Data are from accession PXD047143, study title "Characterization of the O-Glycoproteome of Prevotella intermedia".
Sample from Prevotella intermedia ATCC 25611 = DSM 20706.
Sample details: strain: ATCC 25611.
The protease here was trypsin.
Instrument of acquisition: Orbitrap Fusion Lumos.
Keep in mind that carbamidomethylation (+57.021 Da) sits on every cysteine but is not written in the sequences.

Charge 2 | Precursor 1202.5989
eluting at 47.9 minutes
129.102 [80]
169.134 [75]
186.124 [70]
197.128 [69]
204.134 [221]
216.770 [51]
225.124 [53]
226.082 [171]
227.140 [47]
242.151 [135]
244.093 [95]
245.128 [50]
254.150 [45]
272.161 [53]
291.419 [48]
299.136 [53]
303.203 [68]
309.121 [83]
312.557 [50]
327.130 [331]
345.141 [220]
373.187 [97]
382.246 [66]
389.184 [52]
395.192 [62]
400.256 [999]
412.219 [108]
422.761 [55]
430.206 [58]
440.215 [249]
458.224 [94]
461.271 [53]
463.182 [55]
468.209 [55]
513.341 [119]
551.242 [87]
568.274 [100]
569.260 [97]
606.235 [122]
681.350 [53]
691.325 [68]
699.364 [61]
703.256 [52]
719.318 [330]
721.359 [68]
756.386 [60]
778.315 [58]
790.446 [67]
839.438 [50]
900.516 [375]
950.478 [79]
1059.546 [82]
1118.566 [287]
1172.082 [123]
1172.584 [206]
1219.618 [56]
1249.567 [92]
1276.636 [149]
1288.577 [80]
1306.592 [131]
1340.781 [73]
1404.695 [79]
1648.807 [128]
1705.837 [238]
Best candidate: ENTLQLGPFQGTPACYNIPVGK, probability 0.99
Modified residues: only the fixed ones
Molecular formula: C107H166N28O33S
Error: -2.5 ppm
Explained intensity: 68%
Backbone bonds with an ion: 15 of 21
Residues whose order the peaks leave open: E1-N2, Q5-L6, P8-F9, P13-A14, Y16-N17, G21-K22
Fragment ions: 129.10 -> y1-H2O | 169.13 -> int(PV-CO) | 186.12 -> y2-H2O | 197.13 -> int(PV) | 204.13 -> y2 | 226.08 -> b2-H2O | 242.15 -> int(LQ) | 244.09 -> b2 | 245.13 -> int(PF) | 254.15 -> int(PVG) | 303.20 -> y3 | 327.13 -> b3-H2O | 345.14 -> b3 | 373.19 -> int(PFQ) | 382.25 -> y4-H2O | 400.26 -> y4 | 430.21 -> int(GPFQ) | 440.22 -> b4-H2O | 458.22 -> b4 | 513.34 -> y5 | 568.27 -> b5-H2O | 569.26 -> b5-NH3 | 606.24 -> int(PACYN) | 681.35 -> b6-H2O | 699.36 -> b6 | 719.32 -> int(PACYNI) | 756.39 -> b7 | 790.45 -> y7 | 950.48 -> y8 | 1118.57 -> y10 | 1219.62 -> y11 | 1276.64 -> y12 | 1404.70 -> y13 | 1648.81 -> y15 | 1705.84 -> y16